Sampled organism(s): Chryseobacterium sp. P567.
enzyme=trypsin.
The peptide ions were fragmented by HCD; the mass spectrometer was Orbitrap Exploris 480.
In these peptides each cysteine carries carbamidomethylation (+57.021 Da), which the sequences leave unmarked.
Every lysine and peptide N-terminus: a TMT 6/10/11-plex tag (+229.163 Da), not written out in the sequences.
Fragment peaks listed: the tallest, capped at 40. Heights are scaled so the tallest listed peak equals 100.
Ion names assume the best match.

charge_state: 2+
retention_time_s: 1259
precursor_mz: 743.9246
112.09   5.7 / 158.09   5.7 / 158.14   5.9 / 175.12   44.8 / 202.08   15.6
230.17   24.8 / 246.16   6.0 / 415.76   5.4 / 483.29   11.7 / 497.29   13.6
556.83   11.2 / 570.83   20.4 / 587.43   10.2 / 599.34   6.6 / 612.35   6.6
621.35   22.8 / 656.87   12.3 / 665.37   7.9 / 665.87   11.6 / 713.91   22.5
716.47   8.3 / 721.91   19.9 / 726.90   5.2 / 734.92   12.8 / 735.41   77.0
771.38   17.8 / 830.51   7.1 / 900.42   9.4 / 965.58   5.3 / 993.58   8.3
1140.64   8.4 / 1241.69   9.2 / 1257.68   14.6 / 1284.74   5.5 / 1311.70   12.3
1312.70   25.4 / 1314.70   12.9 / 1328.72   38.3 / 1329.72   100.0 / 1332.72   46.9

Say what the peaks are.
175.12 -> y1 +R, 246.16 -> y2 +A, 771.38 -> y6, 900.42 -> y7 +E, 587.43 -> b1 +K, 716.47 -> b2 +E, 830.51 -> b3 +N, 993.58 -> b4 +Y, 497.29 -> b4^2+, 1140.64 -> b5 +F, 570.83 -> b5^2+, 1241.69 -> b6 +T, 621.35 -> b6^2+, 656.87 -> b7^2+ +A, 158.09 -> y1-NH3, 612.35 -> b6-H2O^2+, 965.58 -> a4, 734.92 -> parent-H2O^2+, 735.41 -> parent-NH3^2+, 112.09 -> immonium R-NH3, 230.17 -> tag ion

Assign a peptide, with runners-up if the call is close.
KENYFTAR
Probability: 99%